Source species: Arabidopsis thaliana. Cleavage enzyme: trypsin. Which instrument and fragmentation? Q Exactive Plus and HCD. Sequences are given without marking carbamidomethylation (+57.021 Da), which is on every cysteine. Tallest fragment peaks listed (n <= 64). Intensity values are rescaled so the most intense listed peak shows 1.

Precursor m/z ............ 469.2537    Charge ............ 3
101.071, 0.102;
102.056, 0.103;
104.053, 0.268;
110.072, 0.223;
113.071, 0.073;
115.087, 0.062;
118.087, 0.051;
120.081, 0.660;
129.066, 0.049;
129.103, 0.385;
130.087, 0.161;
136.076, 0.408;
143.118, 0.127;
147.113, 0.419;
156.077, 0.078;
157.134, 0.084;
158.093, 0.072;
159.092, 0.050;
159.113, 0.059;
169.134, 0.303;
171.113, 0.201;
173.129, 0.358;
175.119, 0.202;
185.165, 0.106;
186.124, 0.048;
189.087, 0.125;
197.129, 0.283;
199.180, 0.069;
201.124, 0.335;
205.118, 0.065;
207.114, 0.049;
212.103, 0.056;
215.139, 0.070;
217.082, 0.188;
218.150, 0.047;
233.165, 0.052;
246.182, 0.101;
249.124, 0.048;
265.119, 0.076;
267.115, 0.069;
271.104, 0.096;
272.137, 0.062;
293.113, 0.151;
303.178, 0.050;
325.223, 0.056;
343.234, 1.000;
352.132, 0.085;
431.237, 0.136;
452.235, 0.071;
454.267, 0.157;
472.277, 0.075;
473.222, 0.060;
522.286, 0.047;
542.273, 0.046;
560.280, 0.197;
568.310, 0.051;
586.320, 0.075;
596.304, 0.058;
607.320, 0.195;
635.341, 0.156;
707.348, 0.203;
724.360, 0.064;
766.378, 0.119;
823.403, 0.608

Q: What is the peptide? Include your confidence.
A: KNETILFEQQR
How sure: 99%

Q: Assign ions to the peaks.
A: y1 = 175.119 | y2 = 303.178 | y3 = 431.237 | y4 = 560.280 | y5 = 707.348 | b5 = 586.320 | y1-NH3 = 158.093 | y4-H2O = 542.273 | b2-H2O++ = 113.071 | b5-H2O = 568.310 | b10-H2O++ = 607.320 | immonium Q = 101.071 | immonium E = 102.056 | immonium F = 120.081